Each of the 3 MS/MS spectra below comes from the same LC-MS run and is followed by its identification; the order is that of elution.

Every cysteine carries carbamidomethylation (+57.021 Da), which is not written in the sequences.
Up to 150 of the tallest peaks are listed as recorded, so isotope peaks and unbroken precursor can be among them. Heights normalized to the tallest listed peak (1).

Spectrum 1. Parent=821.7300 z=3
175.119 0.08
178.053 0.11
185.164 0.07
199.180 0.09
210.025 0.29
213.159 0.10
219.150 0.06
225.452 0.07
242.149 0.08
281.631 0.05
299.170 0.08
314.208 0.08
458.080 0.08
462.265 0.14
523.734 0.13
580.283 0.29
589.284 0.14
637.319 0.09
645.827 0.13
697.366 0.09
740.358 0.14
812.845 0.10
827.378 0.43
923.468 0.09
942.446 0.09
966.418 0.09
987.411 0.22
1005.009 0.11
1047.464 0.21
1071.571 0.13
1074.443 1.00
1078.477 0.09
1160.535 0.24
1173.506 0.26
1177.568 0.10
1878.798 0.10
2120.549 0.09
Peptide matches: {"QVAWHPTEDLLVSCSYDSSIR": "90%"}
Elemental formula: C107H163N29O36S | Taxon: Caenorhabditis elegans
Fragment annotation: y1 (175.119); internal LV-CO (185.164); internal LV (213.159); b3 (299.170); y4 (462.265); b9-H2O^2+ (523.734); b10-H2O^2+ (580.283); b10^2+ (589.284); b11-NH3^2+ (637.319); b11^2+ (645.827); y6 (740.358); y7 (827.378); y8 (987.411); b9-NH3 (1047.464); y9 (1074.443); b10-NH3 (1160.535); y10 (1173.506); b10 (1177.568)

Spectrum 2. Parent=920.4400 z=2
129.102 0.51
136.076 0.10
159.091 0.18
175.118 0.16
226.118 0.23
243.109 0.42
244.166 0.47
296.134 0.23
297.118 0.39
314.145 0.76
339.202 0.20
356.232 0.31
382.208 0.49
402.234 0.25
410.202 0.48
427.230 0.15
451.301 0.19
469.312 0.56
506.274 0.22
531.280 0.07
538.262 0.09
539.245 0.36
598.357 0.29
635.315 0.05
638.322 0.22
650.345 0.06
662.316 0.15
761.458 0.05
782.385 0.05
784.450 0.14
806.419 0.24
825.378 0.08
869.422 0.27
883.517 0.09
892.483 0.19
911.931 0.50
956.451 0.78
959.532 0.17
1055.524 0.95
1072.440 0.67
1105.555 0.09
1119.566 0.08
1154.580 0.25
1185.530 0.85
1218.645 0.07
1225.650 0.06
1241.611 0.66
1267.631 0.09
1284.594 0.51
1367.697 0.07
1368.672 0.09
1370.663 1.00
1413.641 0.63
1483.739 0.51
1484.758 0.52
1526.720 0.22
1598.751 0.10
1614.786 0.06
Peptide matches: {"QNAIEVICSYMESAPK": "99%"}
Elemental formula: C78H126N20O27S2 | Taxon: Caenorhabditis elegans
Fragment annotation: y1-H2O (129.102); immonium Y (136.076); b2 (243.109); y2 (244.166); b3-H2O (296.134); b3-NH3 (297.118); b3 (314.145); y4 (402.234); b4-NH3 (410.202); b4 (427.230); y5 (531.280); b5-H2O (538.262); b5-NH3 (539.245); y6 (662.316); y7 (825.378); y9 (1072.440); y10 (1185.530); y11 (1284.594); y12 (1413.641); y13 (1526.720)
Looks chimeric with: LNKLESVVSSFESIMR (2+, m/z 919.99): y1 (175.118); b3 (356.232); b4 (469.312); y4 (506.274); b5 (598.357); y5 (635.315); y6 (782.385); b7 (784.450); y7 (869.422); b8 (883.517); y8 (956.451); y9 (1055.524); y10 (1154.580); y11 (1241.611); y12 (1370.663); y13 (1483.739)

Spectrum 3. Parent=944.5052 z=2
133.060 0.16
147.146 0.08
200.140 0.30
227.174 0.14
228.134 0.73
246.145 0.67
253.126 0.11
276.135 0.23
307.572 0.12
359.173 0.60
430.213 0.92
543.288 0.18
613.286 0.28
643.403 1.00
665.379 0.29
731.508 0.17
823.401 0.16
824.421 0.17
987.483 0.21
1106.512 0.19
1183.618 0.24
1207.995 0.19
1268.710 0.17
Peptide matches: {"NLMAIANINEVFQALLN": "90%"}
Elemental formula: C84H138N22O25S | Taxon: Caenorhabditis elegans
Fragment annotation: y1 (133.060); a2 (200.140); internal LL (227.174); b2 (228.134); y2 (246.145); internal FQ (276.135); b3 (359.173); b4 (430.213); b5 (543.288); b8-NH3 (824.421); b11 (1183.618)

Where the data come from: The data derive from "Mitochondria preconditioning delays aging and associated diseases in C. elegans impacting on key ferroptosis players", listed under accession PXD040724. Origin (species): Caenorhabditis elegans. Sample details: material: whole worms; extract: tryptic digest of worm lysate. Protein cleavage by trypsin. Instrument used: Q Exactive.